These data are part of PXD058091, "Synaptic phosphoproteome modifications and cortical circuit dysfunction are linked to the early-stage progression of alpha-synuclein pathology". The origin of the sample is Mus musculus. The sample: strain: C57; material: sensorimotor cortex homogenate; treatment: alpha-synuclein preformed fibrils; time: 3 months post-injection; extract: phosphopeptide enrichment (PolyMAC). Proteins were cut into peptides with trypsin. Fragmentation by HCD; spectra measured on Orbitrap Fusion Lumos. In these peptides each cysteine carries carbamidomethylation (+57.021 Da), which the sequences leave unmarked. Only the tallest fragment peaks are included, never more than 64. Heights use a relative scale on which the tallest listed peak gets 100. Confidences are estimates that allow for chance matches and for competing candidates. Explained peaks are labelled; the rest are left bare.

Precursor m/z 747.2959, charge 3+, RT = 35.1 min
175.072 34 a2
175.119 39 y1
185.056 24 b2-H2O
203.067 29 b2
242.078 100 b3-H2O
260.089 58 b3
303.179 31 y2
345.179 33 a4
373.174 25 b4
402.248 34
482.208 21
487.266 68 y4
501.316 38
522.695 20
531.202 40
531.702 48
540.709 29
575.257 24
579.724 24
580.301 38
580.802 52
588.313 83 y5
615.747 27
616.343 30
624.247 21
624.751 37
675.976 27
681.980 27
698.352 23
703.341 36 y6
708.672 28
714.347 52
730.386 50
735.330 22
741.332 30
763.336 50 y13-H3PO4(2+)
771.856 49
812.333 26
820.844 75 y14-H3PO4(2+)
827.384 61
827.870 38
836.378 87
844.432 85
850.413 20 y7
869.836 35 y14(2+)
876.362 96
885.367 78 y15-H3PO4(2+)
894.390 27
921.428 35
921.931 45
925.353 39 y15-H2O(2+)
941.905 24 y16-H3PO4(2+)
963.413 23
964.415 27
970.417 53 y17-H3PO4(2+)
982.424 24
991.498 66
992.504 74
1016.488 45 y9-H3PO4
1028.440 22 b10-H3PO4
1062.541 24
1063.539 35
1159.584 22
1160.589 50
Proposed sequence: DSGLEDGRES(+79.97)PS(+79.97)FDTPSQR, almost certain
PTMs: phosphorylation on S10 and phosphorylation on S12
Elemental formula: C84H132N26O42P2
Theoretical neutral mass: 2238.8468 Da
Mass error: +8.5 ppm
Bond coverage: 10 of 18
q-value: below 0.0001
Organism: Mus musculus
Observed mass: 2238.866 Da